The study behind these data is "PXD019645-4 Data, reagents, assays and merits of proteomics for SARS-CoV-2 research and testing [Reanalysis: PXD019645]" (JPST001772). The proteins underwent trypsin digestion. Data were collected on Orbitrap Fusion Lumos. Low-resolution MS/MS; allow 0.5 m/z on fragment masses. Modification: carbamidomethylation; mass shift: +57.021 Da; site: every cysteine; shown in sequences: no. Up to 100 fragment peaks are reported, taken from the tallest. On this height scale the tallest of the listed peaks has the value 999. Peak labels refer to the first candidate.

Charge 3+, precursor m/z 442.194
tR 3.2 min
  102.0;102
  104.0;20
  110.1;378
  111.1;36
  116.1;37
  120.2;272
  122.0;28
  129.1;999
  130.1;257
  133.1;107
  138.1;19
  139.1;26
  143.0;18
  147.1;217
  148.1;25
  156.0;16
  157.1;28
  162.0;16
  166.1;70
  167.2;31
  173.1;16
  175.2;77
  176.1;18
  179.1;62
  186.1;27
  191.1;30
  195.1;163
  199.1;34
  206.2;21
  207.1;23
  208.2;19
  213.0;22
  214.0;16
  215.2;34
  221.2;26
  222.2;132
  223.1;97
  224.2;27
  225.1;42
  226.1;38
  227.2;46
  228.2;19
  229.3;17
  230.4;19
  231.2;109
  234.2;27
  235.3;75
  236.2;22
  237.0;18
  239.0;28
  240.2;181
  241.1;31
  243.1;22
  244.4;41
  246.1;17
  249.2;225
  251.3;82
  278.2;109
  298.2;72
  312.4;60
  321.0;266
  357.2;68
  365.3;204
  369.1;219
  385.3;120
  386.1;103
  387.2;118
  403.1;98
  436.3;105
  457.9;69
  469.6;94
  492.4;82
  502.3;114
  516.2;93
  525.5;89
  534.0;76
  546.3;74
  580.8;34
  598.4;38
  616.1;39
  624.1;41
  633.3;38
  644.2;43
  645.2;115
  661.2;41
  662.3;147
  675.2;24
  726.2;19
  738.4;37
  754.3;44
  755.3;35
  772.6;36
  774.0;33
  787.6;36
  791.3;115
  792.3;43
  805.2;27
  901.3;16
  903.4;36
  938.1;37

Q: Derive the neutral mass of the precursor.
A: 1323.560 Da; that is (m/z − 1.00728) times 3.

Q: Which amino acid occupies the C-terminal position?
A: Lysine, K.

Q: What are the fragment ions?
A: 147.1 (y1), 278.2 (y2), 365.3 (y3), 502.3 (y4), 662.3 (y5), 791.3 (y6), 469.6 (y7++), 598.4 (y9++), 387.2 (b3), 321.0 (b7+++), 129.1 (y1-H2O), 240.2 (b2-H2O), 369.1 (b3-H2O), 516.2 (b4-H2O), 403.1 (b6-H2O++), 102.0 (a1), 436.3 (parent-H2O+++), 110.1 (Imm-H), 120.2 (Imm-F), 792.3 (y6 isotope)

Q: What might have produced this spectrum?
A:
- EKEFECHSMK | almost certain, 98%

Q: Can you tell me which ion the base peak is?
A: The signal at m/z 129.1 is annotated y1-H2O: the last residue (K), charge 1+ after loss of water.

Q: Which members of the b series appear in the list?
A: b3 and b7.

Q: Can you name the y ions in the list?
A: y1, y2, y3, y4, y5, y6, y7 and y9.